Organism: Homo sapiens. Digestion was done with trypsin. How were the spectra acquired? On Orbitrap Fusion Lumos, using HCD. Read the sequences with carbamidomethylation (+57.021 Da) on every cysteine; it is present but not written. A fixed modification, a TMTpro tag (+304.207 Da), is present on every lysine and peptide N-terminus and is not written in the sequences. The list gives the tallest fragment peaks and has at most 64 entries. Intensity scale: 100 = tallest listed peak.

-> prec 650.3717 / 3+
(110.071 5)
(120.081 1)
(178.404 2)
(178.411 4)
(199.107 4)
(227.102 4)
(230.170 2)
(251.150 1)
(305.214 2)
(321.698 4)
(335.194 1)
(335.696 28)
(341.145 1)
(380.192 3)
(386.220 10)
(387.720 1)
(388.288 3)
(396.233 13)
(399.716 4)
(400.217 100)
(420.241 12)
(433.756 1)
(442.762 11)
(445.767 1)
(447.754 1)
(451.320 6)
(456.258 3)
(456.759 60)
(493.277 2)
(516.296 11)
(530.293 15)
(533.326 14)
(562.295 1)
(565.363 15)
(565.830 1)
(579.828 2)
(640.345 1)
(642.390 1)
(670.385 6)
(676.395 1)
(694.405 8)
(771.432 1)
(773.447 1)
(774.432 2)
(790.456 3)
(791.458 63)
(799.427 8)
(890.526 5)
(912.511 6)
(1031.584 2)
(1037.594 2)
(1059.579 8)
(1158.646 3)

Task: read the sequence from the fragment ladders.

The precursor m/z of 650.3717 at charge 3+ translates to a neutral mass of 1948.093 Da.

Here is the y series, read from the C-terminus and starting from water plus a proton (19.018):
y1 451.320: +432.302 = K(+304.21)
y2 565.363: +114.043 = N
y3 694.405: +129.042 = E
y4 791.458: +97.053 = P
y5 890.526: +99.068 = V
y6 1037.594: +147.068 = F
From the final y ion to the full peptide (MH+): 911.51 = a gap, left open

b series | from N-terminus | start H+ (1.007):
b1 420.241: +419.234 = D with the terminal +304.21
b2 533.326: +113.085 = L/I
b3 670.385: +137.059 = H
b4 799.427: +129.042 = E
b5 912.511: +113.084 = L/I
b6 1059.579: +147.068 = F
b7 1158.646: +99.067 = V

Peptide matched to the spectrum: DIHELFVPENK, computed mass 1948.092 Da. The steps do not tell L from I, so the letters chosen there are not shown by the ladders.

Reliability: 99%
Fragment ions:
- imm H, 110.071
- imm F, 120.081
- PE-CO internal, 199.107
- PE internal, 227.102
- IH internal, 251.150
- intact tag, 305.214
- b3^2, 335.696
- PEN internal, 341.145
- IHE internal, 380.192
- y4-NH3^2, 387.720
- y4^2, 396.233
- b4^2, 400.217
- b1, 420.241
- y5^2, 445.767
- b5-H2O^2, 447.754
- y1, 451.320
- b5^2, 456.759
- IHEL internal, 493.277
- b6^2, 530.293
- b2, 533.326
- y2, 565.363
- b7^2, 579.828
- a3, 642.390
- b3, 670.385
- y3-H2O, 676.395
- y3, 694.405
- a4, 771.432
- y4-H2O, 773.447
- y4-NH3, 774.432
- y4, 791.458
- b4, 799.427
- y5, 890.526
- b5, 912.511
- a6, 1031.584
- y6, 1037.594
- b6, 1059.579
- b7, 1158.646